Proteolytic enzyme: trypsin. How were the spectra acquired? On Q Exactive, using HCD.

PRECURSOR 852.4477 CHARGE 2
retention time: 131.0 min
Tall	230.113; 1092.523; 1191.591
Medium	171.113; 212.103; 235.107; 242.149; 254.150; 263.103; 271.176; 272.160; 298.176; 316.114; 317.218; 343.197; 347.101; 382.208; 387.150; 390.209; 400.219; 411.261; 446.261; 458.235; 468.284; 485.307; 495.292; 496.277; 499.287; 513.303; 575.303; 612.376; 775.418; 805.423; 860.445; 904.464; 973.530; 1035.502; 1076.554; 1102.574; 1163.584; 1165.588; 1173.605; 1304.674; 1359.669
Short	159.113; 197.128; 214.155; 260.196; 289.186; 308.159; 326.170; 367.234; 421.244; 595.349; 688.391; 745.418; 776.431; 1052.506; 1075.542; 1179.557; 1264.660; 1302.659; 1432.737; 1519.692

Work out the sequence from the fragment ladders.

The neutral mass calculated from the precursor m/z 852.4477 and charge 2+ is 1702.881 Da.

y series (read from the C-terminus; start 19.018, water plus a proton):
y2 260.196: +241.178 = possibly K + L/I
y3 317.218: +57.022 = G
y4 446.261: +129.043 = E
y5 575.303: +129.042 = E
y6 688.391: +113.088 = L/I
y7 775.418: +87.027 = S
y8 904.464: +129.046 = E
y9 1035.502: +131.038 = M
y10 1092.523: +57.021 = G
y11 1191.591: +99.068 = V
y12 1304.674: +113.083 = L/I
y13 1432.737: +128.063 = Q
From: last y ion; to: whole peptide (MH+); difference: 271.15 = a gap that this step does not resolve

b series, N-terminal end first, starting from the mass of a proton (1.007):
b2 171.113: +170.106 = possibly A + V, or G + L/I
b3 272.160: +101.047 = T
b4 400.219: +128.059 = Q
b5 513.303: +113.084 = L/I
b6 612.376: +99.073 = V

Putting the steps together: <gap 170.106>TQLVGMESLEEG<gap 241.178>. This is not a full sequence. L = Leu or Ile.

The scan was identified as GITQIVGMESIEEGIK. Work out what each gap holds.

170.106: GI, 170.106 by calculation
241.178: IK, 241.179 by calculation
Whole peptide: calculated 1702.881 Da, measured 1702.881.

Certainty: 99%
Fragment annotation:
ion	m/z
y10	1092.523
y11	1191.591
int TQ	230.113
y12	1304.674
y8	904.464
b4	400.219
b2	171.113
y9	1035.502
b4-H2O	382.208
y7	775.418
int ITQ	343.197
b5	513.303
y5	575.303
y4	446.261
b5-NH3	496.277
b3	272.160
a5	485.307
b3-H2O	254.150
y3	317.218
int EEG	316.114
int QI	242.149
int TQ-H2O	212.103
b6	612.376
b5-H2O	495.292
y6	688.391
int QI-CO	214.155
y2	260.196
b6-NH3	595.349
y13	1432.737